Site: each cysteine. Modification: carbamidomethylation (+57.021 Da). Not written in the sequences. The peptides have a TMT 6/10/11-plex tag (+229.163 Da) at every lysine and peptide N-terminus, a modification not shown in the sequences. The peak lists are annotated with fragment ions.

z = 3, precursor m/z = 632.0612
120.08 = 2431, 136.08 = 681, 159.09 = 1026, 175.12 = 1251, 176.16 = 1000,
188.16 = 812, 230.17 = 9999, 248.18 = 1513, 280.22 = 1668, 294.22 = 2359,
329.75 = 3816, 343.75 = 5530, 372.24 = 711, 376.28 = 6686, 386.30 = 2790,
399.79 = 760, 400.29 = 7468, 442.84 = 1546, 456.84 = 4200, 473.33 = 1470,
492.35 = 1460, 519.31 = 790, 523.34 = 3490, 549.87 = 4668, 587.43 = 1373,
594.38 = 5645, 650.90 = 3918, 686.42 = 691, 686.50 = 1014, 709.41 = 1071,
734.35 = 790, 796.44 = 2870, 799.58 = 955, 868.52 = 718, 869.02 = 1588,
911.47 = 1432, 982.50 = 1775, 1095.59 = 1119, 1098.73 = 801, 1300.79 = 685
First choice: no peptide assigned
Measured neutral mass: 1893.162 Da

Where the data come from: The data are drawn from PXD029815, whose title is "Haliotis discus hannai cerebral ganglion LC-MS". The sample comes from Haliotis discus hannai. Cleavage enzyme: trypsin. Peptides were fragmented with HCD and the spectra were recorded on LTQ FT.